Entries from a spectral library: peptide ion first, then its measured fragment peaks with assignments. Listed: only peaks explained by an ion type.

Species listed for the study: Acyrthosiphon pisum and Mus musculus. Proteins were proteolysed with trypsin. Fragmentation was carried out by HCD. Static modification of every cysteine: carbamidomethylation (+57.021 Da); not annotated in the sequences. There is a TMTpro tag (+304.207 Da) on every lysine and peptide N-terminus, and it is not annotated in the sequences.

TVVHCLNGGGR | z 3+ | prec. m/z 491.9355
[1068.536, 4] y10,
[969.469, 9] y9,
[870.400, 26] y8,
[853.373, 3] y8-NH3,
[741.457, 5] b4,
[733.341, 57] y7,
[716.314, 6] y7-NH3,
[713.463, 2] a4,
[604.399, 62] b3,
[576.404, 8] a3,
[573.311, 31] y6,
[556.283, 2] y6-NH3,
[505.331, 44] b2,
[487.320, 5] b2-H2O,
[485.238, 1] y9^2+,
[477.336, 6] a2,
[460.227, 21] y5,
[451.248, 5] b5^2+,
[443.200, 7] y5-NH3,
[435.704, 11] y8^2+,
[406.263, 20] b1,
[388.165, 1] internal-CLN,
[378.267, 1] a1,
[371.233, 11] b4^2+,
[346.184, 9] y4,
[329.157, 4] y4-NH3,
[305.215, 1] intact tag,
[298.097, 4] internal-HC,
[289.162, 1] y3,
[286.115, 1] internal-NGGG,
[274.122, 2] internal-CL,
[272.135, 2] y3-NH3,
[270.102, 1] internal-HC-CO,
[246.127, 6] internal-CL-CO,
[237.135, 2] internal-VH,
[215.114, 2] y2-NH3,
[175.119, 6] y1,
[172.072, 1] internal-NG,
[158.092, 5] y1-NH3,
[112.087, 3] immonium R-NH3,
[110.071, 100] immonium H
Est. probability: 99%